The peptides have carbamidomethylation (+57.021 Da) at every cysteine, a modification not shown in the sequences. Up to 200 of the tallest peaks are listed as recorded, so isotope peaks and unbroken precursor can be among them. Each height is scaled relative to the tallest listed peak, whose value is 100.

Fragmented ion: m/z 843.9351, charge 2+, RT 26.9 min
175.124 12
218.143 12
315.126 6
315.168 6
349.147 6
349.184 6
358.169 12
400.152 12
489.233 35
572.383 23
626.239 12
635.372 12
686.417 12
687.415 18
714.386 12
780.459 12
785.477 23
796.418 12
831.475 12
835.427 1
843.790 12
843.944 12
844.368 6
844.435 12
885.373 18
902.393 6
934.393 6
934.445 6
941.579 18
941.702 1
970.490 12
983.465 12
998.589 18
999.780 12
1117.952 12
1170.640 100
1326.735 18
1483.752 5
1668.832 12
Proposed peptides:
1. SDGTGVGDNVVNQLLAK (firm, 99%)
Modifications: none
Chemical formula: C70H119N21O27
Calculated monoisotopic mass: 1685.8584 Da
Mass error: -1.6 ppm
Bonds covered: 8 of 16
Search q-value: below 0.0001
Ion assignments: y5 at 572.383 | y6 +N at 686.417 | y7 +V at 785.477 | y9 +NV at 998.589 | y11 +GD at 1170.640 | y12^2+ +V at 635.372 | y13 +G at 1326.735 | y14^2+ +T at 714.386 | b10 at 902.393 | b5-H2O at 400.152 | b10-NH3 at 885.373 | prec-NH3^2+ at 835.427 | int. GTGV at 315.168

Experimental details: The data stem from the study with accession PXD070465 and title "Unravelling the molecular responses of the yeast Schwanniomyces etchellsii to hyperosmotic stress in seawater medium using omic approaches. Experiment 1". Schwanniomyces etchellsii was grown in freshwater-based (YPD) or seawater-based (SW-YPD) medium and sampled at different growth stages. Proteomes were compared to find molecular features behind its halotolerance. The sample: organism: Schwanniomyces etchellsii; strain: CECT 11406; material: yeast cells. Enzyme used for proteolysis: trypsin. Spectra were acquired on TripleTOF 6600+.